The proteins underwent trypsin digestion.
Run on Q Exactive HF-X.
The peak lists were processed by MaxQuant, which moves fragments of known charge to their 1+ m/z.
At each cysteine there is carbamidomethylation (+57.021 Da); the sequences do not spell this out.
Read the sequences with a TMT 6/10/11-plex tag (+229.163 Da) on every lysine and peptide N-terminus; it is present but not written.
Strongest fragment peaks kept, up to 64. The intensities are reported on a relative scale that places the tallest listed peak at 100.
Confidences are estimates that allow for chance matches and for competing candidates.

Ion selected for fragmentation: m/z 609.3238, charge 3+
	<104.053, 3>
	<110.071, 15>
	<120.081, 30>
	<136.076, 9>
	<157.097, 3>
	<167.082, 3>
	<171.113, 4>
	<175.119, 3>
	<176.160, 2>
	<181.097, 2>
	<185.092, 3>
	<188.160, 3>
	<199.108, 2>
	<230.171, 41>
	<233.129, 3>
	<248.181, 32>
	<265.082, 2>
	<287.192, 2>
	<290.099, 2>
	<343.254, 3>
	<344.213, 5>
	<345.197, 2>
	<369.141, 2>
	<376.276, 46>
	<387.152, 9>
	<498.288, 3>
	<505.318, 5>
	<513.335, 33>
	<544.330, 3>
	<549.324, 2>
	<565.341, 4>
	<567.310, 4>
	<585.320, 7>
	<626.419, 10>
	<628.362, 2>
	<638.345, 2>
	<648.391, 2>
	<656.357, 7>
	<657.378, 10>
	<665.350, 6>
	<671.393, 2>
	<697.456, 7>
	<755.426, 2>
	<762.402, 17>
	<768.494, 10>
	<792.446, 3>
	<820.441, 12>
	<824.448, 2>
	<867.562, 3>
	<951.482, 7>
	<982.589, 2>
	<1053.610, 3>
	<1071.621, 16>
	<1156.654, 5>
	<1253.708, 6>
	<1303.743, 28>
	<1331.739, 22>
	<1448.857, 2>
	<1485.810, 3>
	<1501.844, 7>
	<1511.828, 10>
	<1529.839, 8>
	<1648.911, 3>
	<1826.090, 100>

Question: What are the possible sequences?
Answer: IQGEYMIPCEK [almost certain]

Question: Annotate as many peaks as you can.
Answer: 376.28 -> y1, 505.32 -> y2, 665.35 -> y3, 762.40 -> y4, 343.25 -> b1, 657.38 -> b4, 820.44 -> b5, 951.48 -> b6, 792.45 -> a5, 104.05 -> imm M, 136.08 -> imm Y, 230.17 -> intact tag

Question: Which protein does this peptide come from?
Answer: Cathepsin D (CTSD, P07339), residues 321 to 331.